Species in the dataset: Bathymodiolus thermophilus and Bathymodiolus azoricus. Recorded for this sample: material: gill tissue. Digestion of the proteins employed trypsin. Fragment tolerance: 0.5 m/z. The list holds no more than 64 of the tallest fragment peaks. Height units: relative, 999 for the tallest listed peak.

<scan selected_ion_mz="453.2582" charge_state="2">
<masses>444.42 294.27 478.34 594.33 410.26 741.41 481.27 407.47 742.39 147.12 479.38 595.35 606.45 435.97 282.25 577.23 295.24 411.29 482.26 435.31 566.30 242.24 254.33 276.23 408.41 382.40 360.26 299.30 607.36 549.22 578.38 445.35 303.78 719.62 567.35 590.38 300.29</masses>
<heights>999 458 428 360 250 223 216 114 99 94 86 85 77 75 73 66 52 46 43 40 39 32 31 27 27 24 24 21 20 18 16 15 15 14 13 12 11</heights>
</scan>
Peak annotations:
147.12: y1
276.23: y2-H2O
282.25: b3-H2O
294.27: y2
360.26: y6²⁺
407.47: y3
408.41: y3 M+1
410.26: b4-H2O
444.42: prec-H2O²⁺
478.34: y4
479.38: y4 M+1
481.27: b5-H2O
594.33: b6-H2O
606.45: y5
607.36: y5 M+1
741.41: b7-H2O
742.39: b7-H2O M+1
Proposed sequence: EGLQAIFK
Match confidence: firm, 99%
Molecular formula: C42H68N10O12
Theoretical neutral mass: 904.5018 Da
Share of listed intensity explained: 84%
Bond coverage: 6 of 7
Neutral mass: 904.502 Da
Residues the ladder does not order: E1-G2